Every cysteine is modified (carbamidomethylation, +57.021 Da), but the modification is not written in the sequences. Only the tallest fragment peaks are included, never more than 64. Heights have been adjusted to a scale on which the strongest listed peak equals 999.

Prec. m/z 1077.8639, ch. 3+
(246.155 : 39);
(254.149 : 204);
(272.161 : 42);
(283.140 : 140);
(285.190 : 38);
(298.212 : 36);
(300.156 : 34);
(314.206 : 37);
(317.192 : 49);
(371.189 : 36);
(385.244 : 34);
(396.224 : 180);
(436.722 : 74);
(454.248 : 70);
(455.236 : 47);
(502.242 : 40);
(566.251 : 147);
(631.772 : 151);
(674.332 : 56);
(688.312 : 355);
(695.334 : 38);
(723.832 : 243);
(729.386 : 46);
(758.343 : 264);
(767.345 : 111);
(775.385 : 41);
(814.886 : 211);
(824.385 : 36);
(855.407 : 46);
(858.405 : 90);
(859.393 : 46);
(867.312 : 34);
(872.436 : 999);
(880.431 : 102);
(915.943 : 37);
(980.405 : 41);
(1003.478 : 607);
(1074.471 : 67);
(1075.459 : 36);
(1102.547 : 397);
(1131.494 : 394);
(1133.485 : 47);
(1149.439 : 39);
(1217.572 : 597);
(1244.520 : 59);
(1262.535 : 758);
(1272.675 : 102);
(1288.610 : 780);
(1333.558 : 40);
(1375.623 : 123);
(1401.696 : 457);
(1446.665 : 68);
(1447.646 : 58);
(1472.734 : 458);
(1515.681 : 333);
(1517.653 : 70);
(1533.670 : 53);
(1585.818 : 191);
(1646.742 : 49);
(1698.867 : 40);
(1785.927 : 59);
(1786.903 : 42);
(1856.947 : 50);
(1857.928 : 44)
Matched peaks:
246.155,y2 +AR
317.192,y3 +A
454.248,y4 +H
674.332,y6 +GY
775.385,y7 +T
872.436,y8 +P
436.722,y8++
1003.478,y9 +M
502.242,y9++
1102.547,y10 +V
1217.572,y11 +D
1288.610,y12 +A
1401.696,y13 +L
1472.734,y14 +A
1585.818,y15 +L
1785.927,y17 +SL
1856.947,y18 +A
396.224,b4
695.334,b7 +PSD
858.405,b8 +Y
1074.471,b10 +SE
1131.494,b11 +G
1262.535,b12 +M
1375.623,b13 +I
1446.665,b14 +A
1533.670,b15 +S
855.407,y8-NH3
1244.520,b12-H2O
1515.681,b15-H2O
254.149,internal IAS-H2O
272.161,internal IAS
283.140,internal GQP
298.212,internal LLA
300.156,internal LAD
314.206,internal SLL
371.189,internal ALAD
385.244,internal IASL
First choice: PIGQPSDYSEGMIASLLALADVMPTGYHAAR - 55% or IPGQPSDYSEGMIASLLALADVMPTGYHAAR - 15% or none of these - 30%

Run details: Organism(s): Streptococcus mutans serotype C. Sample details: material: cytoplasmic membrane; medium: Terleckyj defined medium; genotype: wild type. The digesting enzyme was trypsin. The spectra were recorded on Q Exactive HF.